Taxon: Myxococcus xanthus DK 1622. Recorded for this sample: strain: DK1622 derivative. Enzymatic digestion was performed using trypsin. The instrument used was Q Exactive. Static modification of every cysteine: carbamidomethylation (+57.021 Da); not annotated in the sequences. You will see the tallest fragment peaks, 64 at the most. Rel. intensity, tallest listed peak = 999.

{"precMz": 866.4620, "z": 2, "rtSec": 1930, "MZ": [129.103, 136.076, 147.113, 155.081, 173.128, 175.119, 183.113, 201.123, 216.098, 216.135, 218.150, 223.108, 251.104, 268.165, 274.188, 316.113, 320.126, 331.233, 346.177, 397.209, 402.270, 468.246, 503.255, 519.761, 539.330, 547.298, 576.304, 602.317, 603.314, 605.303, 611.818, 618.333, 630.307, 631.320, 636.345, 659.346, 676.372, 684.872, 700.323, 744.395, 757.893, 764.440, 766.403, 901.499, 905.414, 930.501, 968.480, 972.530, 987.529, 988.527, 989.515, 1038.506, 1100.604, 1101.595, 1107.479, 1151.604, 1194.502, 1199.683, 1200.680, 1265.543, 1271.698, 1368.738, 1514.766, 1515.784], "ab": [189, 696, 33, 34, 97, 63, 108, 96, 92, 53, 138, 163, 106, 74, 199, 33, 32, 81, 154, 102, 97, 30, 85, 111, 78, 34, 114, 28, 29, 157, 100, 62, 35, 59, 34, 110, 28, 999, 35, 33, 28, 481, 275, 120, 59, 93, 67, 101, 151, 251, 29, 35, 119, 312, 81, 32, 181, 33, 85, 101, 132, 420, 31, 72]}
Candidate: VTYPGLEAHPQHALAK [99%]
Precursor error: -0.6 ppm; Measured neutral mass: 1730.909 Da; Residues whose order the peaks leave open: V1-T2, G5-E7, P10-Q11
Assigned peaks: {"129.103": "y1-H2O", "136.076": "Imm-Y", "147.113": "y1", "155.081": "int(PG)", "173.128": "a2", "183.113": "b2-H2O", "201.123": "b2", "218.150": "y2", "268.165": "int(PGL)", "331.233": "y3", "346.177": "b3-H2O", "397.209": "int(PGLE)", "402.270": "y4", "468.246": "int(PGLEA)", "539.330": "y5", "547.298": "int(PQHAL)", "605.303": "int(PGLEAH)", "618.333": "int(PQHALA)", "636.345": "y12++", "684.872": "y13++", "757.893": "b14++", "764.440": "y7", "766.403": "y14++", "901.499": "y8", "968.480": "b9", "972.530": "y9", "1368.738": "y13", "1514.766": "b14"}
Looks chimeric with: SYSQASSDMDGVGGDVR (2+, m/z 865.87): y1 175.119, b2 251.104, y2 274.188, y5 503.255, y7 659.346, y9 905.414, y11 1107.479, y12 1194.502, y13 1265.543